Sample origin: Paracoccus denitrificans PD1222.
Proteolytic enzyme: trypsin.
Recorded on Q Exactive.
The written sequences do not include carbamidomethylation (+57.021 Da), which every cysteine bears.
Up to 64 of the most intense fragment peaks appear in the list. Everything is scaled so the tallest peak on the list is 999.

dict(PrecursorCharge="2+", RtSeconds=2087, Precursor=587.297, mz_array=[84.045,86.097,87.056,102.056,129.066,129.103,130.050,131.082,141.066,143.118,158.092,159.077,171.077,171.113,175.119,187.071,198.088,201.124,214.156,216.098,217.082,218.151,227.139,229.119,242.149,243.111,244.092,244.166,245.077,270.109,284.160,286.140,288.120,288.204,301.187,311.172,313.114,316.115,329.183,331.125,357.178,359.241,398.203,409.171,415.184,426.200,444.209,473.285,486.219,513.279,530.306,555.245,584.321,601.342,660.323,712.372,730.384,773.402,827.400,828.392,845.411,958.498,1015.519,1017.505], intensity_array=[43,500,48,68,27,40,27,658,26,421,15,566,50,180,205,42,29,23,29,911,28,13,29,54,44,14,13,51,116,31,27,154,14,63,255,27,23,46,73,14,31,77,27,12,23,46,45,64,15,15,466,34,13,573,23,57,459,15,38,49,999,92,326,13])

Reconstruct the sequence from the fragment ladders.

Precursor m/z 587.297 at 2+ works out to 1172.579 Da neutral mass.

In the y series, reading runs from the C-terminus and begins at water plus a proton (19.018):
y1 175.119: +156.101 = R
y2 288.204: +113.085 = L/I
y3 359.241: +71.037 = A
y4 473.285: +114.044 = N
y5 530.306: +57.021 = G
y6 601.342: +71.036 = A
y7 730.384: +129.042 = E
y8 845.411: +115.027 = D
y9 958.498: +113.087 = L/I
y10 1015.519: +57.021 = G
MH+ - last y ion: 158.07 = a gap that could be A + S, or G + T

b ladder, starting at 1.007 for a proton, read from the N-terminus:
b2 159.077: +158.070 = a gap that could be A + S, or G + T
b3 216.098: +57.021 = G
b4 329.183: +113.085 = L/I
b5 444.209: +115.026 = D

What the steps support is [158.070]GLDEAGNALR; they leave the rest open. Any L could be I.

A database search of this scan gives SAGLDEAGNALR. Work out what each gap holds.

SA accounts for the 158.070 gap (calc. 158.069).
The whole peptide comes to 1172.579 Da, against 1172.579 measured.

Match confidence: 99%
Peaks accounted for: y8+ 845.411, b3+ 216.098, a2+ 131.082, y6+ 601.342, b2+ 159.077, Imm-L/I 86.097, y5+ 530.306, y7+ 730.384, int GL-CO 143.118, y10+ 1015.519, a4+ 301.187, y1+ 175.119, int GL 171.113, int GLD 286.140, int DE 245.077, y9+ 958.498, y3+ 359.241, b4+ 329.183, Imm-E 102.056, y4+ 473.285, y2+ 288.204, y7-H2O+ 712.372, int LD 229.119, y8-NH3+ 828.392, Imm-N 87.056, b5-H2O+ 426.200, int DEA 316.115, b5+ 444.209, int AGL 242.149, Imm-E-H2O 84.045, y8-H2O+ 827.400, b6-H2O+ 555.245, int AGLD 357.178, b3-H2O+ 198.088, int DE-CO 217.082, int AG 129.066, b4-H2O+ 311.172, b2-H2O+ 141.066, int LD-CO 201.124, int GLDE 415.184, y1-NH3+ 158.092, y5-NH3+ 513.279, int AGN 243.111, y6-NH3+ 584.321